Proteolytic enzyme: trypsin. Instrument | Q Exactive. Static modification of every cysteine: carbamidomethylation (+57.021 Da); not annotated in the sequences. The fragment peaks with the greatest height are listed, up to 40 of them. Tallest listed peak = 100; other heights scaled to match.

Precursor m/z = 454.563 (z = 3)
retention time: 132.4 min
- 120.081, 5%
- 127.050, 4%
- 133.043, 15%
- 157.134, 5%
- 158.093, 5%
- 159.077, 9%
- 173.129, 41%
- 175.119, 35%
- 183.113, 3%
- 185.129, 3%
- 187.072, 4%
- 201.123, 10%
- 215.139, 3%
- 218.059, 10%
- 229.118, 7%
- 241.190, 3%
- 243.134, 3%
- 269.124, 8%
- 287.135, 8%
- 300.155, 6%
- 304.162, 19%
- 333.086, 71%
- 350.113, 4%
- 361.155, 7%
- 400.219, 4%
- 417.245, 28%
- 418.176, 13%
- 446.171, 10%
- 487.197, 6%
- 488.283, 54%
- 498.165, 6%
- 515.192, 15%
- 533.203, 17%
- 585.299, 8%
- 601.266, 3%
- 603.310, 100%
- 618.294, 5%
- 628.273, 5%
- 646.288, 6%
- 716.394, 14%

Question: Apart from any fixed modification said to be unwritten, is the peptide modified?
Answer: No modifications to list.

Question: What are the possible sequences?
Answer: SICGDILDALER
Confidence: 99%

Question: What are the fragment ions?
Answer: 175.119 = y1; 304.162 = y2; 417.245 = y3; 488.283 = y4; 603.310 = y5; 716.394 = y6; 201.123 = b2; 361.155 = b3; 418.176 = b4; 533.203 = b5; 646.288 = b6; 158.093 = y1-NH3; 287.135 = y2-NH3; 400.219 = y3-NH3; 585.299 = y5-H2O; 183.113 = b2-H2O; 515.192 = b5-H2O; 628.273 = b6-H2O; 173.129 = a2; 618.294 = a6; 157.134 = internal AL-CO; 159.077 = internal DA-CO; 185.129 = internal AL; 187.072 = internal DA; 215.139 = internal LE-CO; 218.059 = internal CG; 229.118 = internal DI; 243.134 = internal LE; 300.155 = internal LDA; 333.086 = internal CGD; 446.171 = internal ICGD; 133.043 = imm. C(cam)

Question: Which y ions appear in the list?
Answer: y1, y2, y3, y4, y5 and y6.

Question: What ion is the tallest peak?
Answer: m/z 603.310 represents y5, namely the last 5 residues (DALER), charge 1+.

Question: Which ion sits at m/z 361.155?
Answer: Ion: b3. m/z: 361.155. Corresponds to the first 3 residues (SIC), charge 1+.

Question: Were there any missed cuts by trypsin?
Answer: No missed sites.